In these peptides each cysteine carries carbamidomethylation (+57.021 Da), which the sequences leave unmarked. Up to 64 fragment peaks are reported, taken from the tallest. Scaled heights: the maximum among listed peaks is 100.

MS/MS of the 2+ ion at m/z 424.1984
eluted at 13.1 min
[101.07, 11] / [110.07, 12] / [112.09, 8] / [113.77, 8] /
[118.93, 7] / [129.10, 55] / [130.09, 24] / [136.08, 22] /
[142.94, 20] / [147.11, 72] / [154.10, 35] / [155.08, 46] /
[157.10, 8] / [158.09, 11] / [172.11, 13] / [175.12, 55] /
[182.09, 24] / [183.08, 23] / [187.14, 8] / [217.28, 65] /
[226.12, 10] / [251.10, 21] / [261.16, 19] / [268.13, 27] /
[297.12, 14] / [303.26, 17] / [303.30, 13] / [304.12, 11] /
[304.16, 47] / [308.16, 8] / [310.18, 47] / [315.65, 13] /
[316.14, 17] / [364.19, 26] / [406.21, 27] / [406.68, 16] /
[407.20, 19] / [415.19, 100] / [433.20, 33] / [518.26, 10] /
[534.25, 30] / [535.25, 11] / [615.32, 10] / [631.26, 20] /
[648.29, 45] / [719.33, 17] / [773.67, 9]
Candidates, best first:
* QANTEER, 0.99
Modified residues: none; Chemical formula: C32H54N12O15; Calculated monoisotopic mass: 846.3832 Da; Precursor error: -1.1 ppm; Matched intensity: 41%; Backbone bonds with an ion: 6 of 6; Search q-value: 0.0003; Measured neutral mass: 846.382 Da; Order taken from the database: none
What each peak is: 101.07 (a1); 112.09 (R-NH3 immonium); 158.09 (y1-NH3); 172.11 (a2); 175.12 (y1); 182.09 (b2-H2O); 183.08 (b2-NH3); 297.12 (b3-NH3); 304.16 (y2); 315.65 (y5-H2O²⁺); 316.14 (y5-NH3²⁺); 415.19 (b4); 433.20 (y3); 534.25 (y4); 631.26 (y5-NH3); 648.29 (y5); 719.33 (y6)

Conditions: This one is from Homo sapiens. Enzyme: trypsin. MS/MS on Q Exactive HF, fragmentation by HCD.